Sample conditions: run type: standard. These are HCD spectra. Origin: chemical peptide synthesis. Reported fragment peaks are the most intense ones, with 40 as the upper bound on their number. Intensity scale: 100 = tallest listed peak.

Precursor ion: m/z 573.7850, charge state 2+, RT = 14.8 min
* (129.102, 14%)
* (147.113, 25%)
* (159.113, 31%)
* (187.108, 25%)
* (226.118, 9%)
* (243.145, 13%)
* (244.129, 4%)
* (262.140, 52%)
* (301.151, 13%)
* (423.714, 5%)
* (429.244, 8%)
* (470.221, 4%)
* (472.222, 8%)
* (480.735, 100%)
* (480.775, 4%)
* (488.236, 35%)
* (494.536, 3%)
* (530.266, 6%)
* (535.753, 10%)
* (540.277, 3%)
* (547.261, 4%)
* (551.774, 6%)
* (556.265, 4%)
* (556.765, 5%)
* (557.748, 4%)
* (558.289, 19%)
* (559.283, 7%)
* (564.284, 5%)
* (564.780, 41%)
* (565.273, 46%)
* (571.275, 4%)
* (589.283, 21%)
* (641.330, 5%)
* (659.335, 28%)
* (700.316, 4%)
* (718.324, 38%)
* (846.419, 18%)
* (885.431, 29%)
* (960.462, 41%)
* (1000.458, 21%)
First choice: SVNKETPEDK (confident)
Monoisotopic mass: 1145.5564 Da; Precursor error: -0.9 ppm; Share of listed intensity explained: 92%; Observed mass: 1145.555 Da; Order not shown by the fragments: P7-E8
Interpreted peaks:
  129.10 y1-H2O
  147.11 y1
  159.11 a2
  187.11 b2
  243.15 internal-NK
  244.13 y2-H2O
  262.14 y2
  301.15 b3
  423.71 y7++
  429.24 b4
  470.22 y4-H2O
  472.22 y8-NH3++
  480.74 y8++
  488.24 y4
  530.27 y9++
  540.28 b5-H2O
  558.29 b5
  564.78 precursor-H2O++
  565.27 precursor-NH3++
  571.28 y5-H2O
  589.28 y5
  641.33 b6-H2O
  659.34 b6
  700.32 y6-H2O
  718.32 y6
  846.42 y7
  885.43 b8
  960.46 y8
  1000.46 b9